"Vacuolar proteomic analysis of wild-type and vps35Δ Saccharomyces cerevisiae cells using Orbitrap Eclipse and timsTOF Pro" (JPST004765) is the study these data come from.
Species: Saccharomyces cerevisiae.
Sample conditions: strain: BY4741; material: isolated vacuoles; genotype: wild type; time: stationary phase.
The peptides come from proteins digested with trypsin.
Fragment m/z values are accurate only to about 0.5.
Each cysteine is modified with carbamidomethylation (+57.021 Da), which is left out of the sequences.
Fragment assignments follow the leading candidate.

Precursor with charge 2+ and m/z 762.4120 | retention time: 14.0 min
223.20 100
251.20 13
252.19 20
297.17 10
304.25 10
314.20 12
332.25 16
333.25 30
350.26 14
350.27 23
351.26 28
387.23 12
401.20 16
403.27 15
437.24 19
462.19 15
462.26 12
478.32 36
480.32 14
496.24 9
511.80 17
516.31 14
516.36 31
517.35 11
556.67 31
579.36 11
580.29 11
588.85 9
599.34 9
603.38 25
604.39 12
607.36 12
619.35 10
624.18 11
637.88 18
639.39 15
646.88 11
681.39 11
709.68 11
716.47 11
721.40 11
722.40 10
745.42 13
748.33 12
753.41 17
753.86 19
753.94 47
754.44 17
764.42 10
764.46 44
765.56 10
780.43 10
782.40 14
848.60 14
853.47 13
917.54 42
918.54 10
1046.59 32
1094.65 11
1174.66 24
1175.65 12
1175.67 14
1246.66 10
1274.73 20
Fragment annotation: a2 (223.20), b2 (251.20), b3-H2O (332.25), b3 (350.27), y3 (403.27), b4 (478.32), y4 (516.36), y4 M+1 (517.35), a5 (579.36), y5 (603.38), y5 M+1 (604.39), b5 (607.36), y6 (716.47), b6 (721.40), p-H2O^2 (753.41), a7 (780.43), y8 (917.54), y8 M+1 (918.54), y9 (1046.59), y10 (1174.66), y10 M+1 (1175.65)
Interpretation: HIVQENSLSLEVR
How sure: 99%
Modifications: none
Elemental formula: C65H110N20O22
Mass error: -0.6 ppm
Share of listed intensity explained: 41%
Species: Saccharomyces cerevisiae
Order taken from the database: H1-I2, E11-R13